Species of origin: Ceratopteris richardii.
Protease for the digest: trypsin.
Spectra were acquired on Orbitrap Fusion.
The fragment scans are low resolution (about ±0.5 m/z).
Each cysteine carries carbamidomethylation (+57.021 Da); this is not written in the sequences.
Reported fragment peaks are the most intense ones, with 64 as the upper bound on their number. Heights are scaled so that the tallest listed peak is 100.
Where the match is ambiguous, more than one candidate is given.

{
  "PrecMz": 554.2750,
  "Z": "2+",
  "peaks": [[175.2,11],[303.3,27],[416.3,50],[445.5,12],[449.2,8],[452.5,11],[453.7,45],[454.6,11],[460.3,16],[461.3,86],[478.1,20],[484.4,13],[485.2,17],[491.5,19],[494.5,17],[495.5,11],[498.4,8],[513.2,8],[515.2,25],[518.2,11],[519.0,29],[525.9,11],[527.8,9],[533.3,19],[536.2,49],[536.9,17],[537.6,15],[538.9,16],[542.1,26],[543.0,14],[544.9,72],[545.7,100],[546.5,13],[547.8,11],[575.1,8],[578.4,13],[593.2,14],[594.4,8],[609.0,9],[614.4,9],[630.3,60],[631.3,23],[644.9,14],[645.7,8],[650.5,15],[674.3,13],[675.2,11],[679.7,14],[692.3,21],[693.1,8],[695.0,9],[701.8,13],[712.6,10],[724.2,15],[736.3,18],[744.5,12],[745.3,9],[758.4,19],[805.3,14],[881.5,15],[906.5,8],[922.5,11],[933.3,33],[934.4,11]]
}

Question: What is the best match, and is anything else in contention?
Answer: ADYQDVLQR (confidence 0.99)

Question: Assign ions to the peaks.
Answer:
y1	175.2
y2	303.3
y3	416.3
y4	515.2
y5	630.3
y6	758.4
y7^2	461.3
b4	478.1
b5	593.2
b6	692.3
b7	805.3
b8	933.3
b6-H2O	674.3
prec-H2O^2	544.9
y5 M+1	631.3
b6 M+1	693.1
b8 M+1	934.4

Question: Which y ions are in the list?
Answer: y1, y2, y3, y4, y5, y6 and y7.

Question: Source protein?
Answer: Alpha-mannosidase (KP509_13G083700, A0A8T2TFB1), residues 209 to 217.

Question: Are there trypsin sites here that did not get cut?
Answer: None present.